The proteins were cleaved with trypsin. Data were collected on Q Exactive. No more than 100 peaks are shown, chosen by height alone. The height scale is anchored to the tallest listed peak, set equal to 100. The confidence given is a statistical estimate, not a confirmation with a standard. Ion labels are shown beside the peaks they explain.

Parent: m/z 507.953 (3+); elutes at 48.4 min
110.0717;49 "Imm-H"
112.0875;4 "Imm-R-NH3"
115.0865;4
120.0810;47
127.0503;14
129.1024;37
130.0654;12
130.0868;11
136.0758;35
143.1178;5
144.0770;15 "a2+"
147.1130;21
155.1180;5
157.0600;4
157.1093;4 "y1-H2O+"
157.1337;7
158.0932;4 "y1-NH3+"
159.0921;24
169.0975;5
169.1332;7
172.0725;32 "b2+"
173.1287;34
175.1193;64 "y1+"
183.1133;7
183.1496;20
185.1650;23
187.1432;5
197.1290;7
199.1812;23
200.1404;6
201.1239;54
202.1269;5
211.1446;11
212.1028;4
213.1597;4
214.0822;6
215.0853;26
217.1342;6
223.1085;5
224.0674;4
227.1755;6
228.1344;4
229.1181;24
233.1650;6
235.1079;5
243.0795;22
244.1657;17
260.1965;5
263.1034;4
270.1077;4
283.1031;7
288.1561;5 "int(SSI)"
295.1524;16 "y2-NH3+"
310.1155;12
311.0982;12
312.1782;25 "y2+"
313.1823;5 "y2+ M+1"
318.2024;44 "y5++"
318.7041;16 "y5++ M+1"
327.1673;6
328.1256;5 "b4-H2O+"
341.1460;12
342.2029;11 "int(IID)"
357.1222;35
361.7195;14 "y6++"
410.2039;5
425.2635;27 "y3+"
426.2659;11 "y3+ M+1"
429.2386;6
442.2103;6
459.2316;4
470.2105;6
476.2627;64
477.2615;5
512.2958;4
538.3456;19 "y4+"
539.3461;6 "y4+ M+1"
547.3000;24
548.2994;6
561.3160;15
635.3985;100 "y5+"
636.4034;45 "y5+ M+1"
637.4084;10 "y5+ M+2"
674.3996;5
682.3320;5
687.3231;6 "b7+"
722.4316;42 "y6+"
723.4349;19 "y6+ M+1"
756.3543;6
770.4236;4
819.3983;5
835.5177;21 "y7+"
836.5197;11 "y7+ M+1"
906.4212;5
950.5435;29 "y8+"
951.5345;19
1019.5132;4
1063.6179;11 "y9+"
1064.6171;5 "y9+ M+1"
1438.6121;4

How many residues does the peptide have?
A total of 14 residues.

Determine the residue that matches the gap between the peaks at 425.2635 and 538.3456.
Difference 113.0821, in line with leucine or isoleucine (L/I) (residue mass 113.0841).

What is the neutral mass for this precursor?
It is 1520.837 Da, since (m/z − 1.00728) × 3 gives that value.

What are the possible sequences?
NGSSIIDLSPLIHR
Reliability: near certain

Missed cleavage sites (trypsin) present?
It has none.

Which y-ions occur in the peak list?
y1, y2, y3, y4, y5, y6, y7, y8 and y9.

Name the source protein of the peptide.
Cation-independent mannose-6-phosphate receptor (Igf2r, Q07113), residues 1649 to 1662.